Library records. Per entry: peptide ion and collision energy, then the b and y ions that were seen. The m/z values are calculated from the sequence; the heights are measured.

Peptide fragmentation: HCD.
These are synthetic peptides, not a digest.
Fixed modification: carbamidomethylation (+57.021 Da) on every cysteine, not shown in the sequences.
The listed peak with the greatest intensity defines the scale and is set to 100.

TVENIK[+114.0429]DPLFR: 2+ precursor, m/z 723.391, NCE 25
175.119 15 y1
201.123 37 b2
322.187 10 y2
330.166 15 b3
435.271 2 y3
444.209 25 b4
445.248 3 y6++
501.790 9 y7++
532.324 99 y4
557.293 32 b5
558.812 22 y8++
623.333 74 y9++
647.351 61 y5
672.867 6 y10++
799.431 14 b6
889.489 100 y6
914.458 33 b7
1002.573 26 y7
1116.616 34 y8
1124.595 4 b9
1245.659 38 y9
1271.663 7 b10

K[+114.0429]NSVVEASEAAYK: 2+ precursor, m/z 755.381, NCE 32
147.113 18 y1
310.176 33 y2
357.188 28 b2
381.213 22 y3
386.203 5 b6++
444.220 18 b3
452.250 27 y4
529.759 2 b9++
543.289 19 b4
581.293 11 y5
642.357 15 b5
668.325 28 y6
739.362 41 y7
771.400 5 b6
842.437 7 b7
868.405 67 y8
967.473 100 y9
1058.511 4 b9
1066.542 39 y10
1129.548 4 b10
1153.573 83 y11
1200.585 6 b11
1267.616 30 y12

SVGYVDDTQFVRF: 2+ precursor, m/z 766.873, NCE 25
166.086 11 y1
187.108 38 b2
244.129 34 b3
322.187 29 y2
407.193 30 b4
421.256 11 y3
506.261 11 b5
563.780 5 y9++
568.324 16 y4
673.822 8 y11++
684.333 15 b12++
696.383 8 y5
797.430 18 y6
912.457 22 y7
1027.484 100 y8
1126.553 79 y9
1289.616 6 y10
1346.638 52 y11